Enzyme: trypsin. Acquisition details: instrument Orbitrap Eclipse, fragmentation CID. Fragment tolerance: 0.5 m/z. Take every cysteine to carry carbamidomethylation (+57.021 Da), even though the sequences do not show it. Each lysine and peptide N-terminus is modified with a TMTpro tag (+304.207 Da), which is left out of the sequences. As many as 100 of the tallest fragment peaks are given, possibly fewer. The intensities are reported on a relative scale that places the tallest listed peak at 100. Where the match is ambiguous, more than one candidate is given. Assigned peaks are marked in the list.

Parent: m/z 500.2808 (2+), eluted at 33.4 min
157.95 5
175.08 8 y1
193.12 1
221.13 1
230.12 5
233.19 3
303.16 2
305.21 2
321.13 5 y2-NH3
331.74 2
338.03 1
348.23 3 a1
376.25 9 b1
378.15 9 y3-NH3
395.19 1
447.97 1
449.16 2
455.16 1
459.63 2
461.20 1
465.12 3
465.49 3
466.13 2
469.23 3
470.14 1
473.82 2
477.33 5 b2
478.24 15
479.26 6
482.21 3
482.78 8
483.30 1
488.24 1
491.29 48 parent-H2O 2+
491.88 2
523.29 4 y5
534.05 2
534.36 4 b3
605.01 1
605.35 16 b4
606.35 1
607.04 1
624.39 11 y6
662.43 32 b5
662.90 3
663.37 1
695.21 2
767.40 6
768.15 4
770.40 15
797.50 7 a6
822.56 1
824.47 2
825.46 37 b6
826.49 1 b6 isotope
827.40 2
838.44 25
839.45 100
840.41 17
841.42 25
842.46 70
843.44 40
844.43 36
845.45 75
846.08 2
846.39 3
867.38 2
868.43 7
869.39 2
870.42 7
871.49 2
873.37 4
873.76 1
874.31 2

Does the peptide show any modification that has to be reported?
No, there is none to report.

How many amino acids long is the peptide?
Number of residues: 7.

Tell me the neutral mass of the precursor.
998.547 Da, found by subtracting 1.00728 from the m/z and multiplying the difference by 2.

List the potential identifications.
ATGAGYR
Est. probability: 99%

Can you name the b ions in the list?
b1, b2, b3, b4, b5 and b6.

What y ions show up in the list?
y1, y5 and y6.

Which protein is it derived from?
Bifunctional protein (KY5_1314c, A0A291Q3Z8), residues 658 to 664.